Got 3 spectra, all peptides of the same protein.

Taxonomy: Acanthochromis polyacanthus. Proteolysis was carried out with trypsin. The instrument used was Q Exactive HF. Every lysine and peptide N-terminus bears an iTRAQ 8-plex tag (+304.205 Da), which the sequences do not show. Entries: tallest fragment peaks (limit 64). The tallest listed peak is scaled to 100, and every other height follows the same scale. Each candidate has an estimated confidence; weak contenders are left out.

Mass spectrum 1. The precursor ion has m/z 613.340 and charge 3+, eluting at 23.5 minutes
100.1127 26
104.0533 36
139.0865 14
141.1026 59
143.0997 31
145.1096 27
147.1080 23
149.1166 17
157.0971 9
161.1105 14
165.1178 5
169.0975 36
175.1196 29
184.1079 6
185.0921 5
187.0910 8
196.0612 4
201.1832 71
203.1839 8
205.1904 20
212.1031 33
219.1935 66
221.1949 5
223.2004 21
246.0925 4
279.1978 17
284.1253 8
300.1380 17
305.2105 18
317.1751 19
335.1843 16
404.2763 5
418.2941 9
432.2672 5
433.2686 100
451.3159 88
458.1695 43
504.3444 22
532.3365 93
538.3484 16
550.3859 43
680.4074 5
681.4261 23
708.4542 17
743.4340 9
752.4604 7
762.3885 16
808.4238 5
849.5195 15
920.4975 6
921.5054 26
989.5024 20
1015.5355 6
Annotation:
451.32 → y1 +K
550.39 → y2 +V
681.43 → y3 +M
752.46 → y4 +A
849.52 → y5 +P
433.27 → b1 +Q
532.34 → b2 +V
743.43 → b4 +PN
989.50 → b6 +MD
504.34 → a2
284.13 → int DPA
300.14 → int PAM
458.17 → int PNMD
104.05 → M immonium
305.21 → intact tag
First choice: QVPNMDPAMVK - 0.99

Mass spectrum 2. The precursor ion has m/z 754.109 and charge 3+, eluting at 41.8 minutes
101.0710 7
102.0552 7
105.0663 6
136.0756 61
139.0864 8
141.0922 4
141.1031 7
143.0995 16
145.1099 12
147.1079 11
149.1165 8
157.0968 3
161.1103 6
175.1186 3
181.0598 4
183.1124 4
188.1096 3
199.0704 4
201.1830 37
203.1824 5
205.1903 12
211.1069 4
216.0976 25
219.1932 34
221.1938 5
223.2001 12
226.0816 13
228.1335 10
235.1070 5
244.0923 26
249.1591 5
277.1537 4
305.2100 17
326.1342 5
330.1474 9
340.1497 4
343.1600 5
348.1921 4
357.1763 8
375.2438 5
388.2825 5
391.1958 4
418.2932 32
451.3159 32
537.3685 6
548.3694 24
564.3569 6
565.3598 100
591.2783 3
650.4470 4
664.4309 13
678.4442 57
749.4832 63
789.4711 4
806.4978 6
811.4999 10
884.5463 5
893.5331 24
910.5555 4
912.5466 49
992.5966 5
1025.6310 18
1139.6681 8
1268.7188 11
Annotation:
451.32 → y1 +K
806.50 → y4 +QIN
893.53 → y5 +S
992.60 → y6 +V
418.29 → b1 +L
565.36 → b2 +F
678.44 → b3 +I
749.48 → b4 +A
912.55 → b5 +Y
1025.63 → b6 +L
1139.67 → b7 +N
1268.72 → b8 +E
789.47 → y4-17
537.37 → a2
650.45 → a3
884.55 → a5
216.10 → int SQ
226.08 → int NE-18
228.13 → int LN
235.11 → int AY
244.09 → int NE
249.16 → int YL-28
277.15 → int YL
343.16 → int NEV
348.19 → int IAY
357.18 → int LNE
391.20 → int YLN
101.07 → Q immonium
102.06 → E immonium
136.08 → Y immonium
305.21 → intact tag
First choice: LFIAYLNEVSQINK - 0.99

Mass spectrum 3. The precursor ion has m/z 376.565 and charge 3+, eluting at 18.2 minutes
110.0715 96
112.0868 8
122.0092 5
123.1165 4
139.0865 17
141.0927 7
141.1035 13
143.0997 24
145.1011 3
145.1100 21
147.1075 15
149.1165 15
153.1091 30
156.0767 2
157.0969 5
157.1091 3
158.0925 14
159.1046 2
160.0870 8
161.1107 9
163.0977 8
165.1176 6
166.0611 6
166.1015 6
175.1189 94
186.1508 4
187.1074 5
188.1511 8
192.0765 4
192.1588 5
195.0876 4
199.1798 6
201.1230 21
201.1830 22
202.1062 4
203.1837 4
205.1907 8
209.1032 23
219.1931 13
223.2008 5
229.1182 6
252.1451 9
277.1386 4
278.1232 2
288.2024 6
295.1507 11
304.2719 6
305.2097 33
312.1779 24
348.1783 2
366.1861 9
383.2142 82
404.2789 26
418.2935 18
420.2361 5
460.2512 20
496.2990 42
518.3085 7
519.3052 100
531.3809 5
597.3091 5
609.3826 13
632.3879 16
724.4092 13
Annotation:
175.12 → y1 +R
312.18 → y2 +H
383.21 → y3 +A
496.30 → y4 +L
609.38 → y5 +L
724.41 → y6 +D
404.28 → b1 +V
519.31 → b2 +D
632.39 → b3 +L
157.11 → y1-18
158.09 → y1-17
295.15 → y2-17
366.19 → y3-17
201.12 → int DL-28
209.10 → int AH
229.12 → int DL
110.07 → H immonium
112.09 → R-17 immonium
305.21 → intact tag
First choice: VDLLAHR - 0.99

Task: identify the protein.
Carnosine dipeptidase 1 (A0A3Q1G7V7).

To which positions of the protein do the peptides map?
VDLLAHR (318-324), QVPNMDPAMVK (360-370), LFIAYLNEVSQINK (478-491).

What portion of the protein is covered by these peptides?
Coverage 6% (32/494 residues).